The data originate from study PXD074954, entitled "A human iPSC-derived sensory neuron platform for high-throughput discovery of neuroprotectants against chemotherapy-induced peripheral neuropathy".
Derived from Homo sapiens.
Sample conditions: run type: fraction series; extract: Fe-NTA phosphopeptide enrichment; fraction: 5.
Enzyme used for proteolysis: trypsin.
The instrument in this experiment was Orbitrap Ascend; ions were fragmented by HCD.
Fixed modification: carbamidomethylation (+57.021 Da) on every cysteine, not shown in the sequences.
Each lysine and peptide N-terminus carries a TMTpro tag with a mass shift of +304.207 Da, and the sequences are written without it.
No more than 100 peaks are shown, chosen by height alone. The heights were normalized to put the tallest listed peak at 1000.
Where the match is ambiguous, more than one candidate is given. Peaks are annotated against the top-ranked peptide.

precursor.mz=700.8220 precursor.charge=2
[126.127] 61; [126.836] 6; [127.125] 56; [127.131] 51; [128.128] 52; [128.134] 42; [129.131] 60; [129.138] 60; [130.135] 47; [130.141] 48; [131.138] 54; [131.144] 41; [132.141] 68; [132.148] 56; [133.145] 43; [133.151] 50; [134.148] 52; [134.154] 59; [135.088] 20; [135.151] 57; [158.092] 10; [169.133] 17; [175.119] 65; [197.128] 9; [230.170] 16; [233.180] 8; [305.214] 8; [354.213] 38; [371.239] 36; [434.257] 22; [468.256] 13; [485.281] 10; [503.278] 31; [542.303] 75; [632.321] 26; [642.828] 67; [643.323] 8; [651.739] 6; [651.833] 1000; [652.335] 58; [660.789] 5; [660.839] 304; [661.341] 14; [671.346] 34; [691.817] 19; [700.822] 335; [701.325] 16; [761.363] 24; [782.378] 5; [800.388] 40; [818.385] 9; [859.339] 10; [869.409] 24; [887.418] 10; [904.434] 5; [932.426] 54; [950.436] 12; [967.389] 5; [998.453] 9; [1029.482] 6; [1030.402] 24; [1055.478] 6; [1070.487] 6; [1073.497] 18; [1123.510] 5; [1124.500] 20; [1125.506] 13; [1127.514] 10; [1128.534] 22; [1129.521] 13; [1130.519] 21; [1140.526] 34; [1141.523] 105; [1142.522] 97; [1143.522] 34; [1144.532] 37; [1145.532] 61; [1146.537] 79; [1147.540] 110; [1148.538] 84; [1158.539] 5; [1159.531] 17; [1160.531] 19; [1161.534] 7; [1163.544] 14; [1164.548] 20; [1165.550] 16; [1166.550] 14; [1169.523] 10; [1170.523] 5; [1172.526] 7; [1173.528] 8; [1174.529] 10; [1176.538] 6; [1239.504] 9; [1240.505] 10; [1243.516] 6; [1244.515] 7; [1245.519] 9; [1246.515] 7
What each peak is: y1+ +R 175.119, y3+ +PV 371.239, y4+ +N 485.281, y5+ +G 542.303, y6+ +E 671.346, y7+ +E 800.388, y8+ +S(ph) 967.389, b1+ +E 434.257, b4+ +S(ph)EE 859.339, b6+ +GN 1030.402, y1-NH3+ 158.092, y3-NH3+ 354.213, y4-NH3+ 468.256, y7-H2O+ 782.378, y8-H3PO4+ 869.409, b2-H3PO4+ 503.278, b3-H3PO4+ 632.321, b4-H3PO4+ 761.363, b5-H3PO4+ 818.385, b6-H3PO4+ 932.426, b7-H3PO4+ 1029.482, p-H3PO4++ 651.833, p-H2O++ 691.817, p++ 700.822, internal PV-CO 169.133, internal PV 197.128, intact tag 305.214, reporter 126.127, reporter 127.125, reporter 127.131, reporter 128.128, reporter 128.134, reporter 129.131, reporter 129.138, reporter 130.135, reporter 130.141, reporter 131.138, reporter 131.144, reporter 132.141, reporter 132.148, reporter 133.145, reporter 133.151, reporter 134.148, reporter 134.154, reporter 135.151, p-H3PO4++ isotope 652.335, p++ isotope 701.325
Peptide matches:
- ES(ph)EEGNPVR [very high]
Calculated mass: 1399.6305 Da
Precursor error: -0.8 ppm
Cleavages seen: 7 of 8
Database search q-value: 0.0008
Species: Homo sapiens
Residues the ladder does not order: P7-V8